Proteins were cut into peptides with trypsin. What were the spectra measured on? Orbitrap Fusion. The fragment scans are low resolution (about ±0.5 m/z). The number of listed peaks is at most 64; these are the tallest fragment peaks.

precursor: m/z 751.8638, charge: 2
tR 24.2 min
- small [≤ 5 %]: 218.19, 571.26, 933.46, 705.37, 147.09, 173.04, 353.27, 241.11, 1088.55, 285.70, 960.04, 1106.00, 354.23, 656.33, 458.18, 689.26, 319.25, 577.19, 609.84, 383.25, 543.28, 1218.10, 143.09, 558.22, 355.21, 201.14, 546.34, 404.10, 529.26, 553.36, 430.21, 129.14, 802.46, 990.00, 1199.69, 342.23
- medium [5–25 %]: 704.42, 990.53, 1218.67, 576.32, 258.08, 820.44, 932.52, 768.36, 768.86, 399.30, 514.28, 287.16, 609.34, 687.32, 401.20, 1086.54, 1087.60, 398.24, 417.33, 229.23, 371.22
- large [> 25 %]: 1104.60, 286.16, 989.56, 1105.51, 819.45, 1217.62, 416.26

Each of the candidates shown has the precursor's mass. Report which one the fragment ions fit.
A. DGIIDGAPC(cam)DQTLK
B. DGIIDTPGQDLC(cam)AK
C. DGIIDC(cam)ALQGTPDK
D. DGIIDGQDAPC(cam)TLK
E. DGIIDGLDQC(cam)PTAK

Answer: E (DGIIDGLDQC(cam)PTAK). Matches (b and y ions) = 11 for A, 10 for B, 9 for C, 12 for D and 18 for E.

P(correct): 0.99
Marked peaks:
129.14: y1-H2O
147.09: y1
173.04: b2
201.14: y2-NH3
218.19: y2
258.08: a3
286.16: b3
319.25: y3
371.22: a4
398.24: y4-H2O
416.26: y4
417.33: y4 iso1
514.28: b5
543.28: a6
553.36: b6-H2O
571.26: b6
576.32: y5
577.19: y5 iso1
609.34: y11^2
687.32: y6-NH3
704.42: y6
705.37: y6 iso1
802.46: y7-NH3
819.45: y7
820.44: y7 iso1
932.52: y8
933.46: y8 iso1
989.56: y9
1086.54: y10-H2O
1104.60: y10
1105.51: y10 iso1
1199.69: y11-H2O
1217.62: y11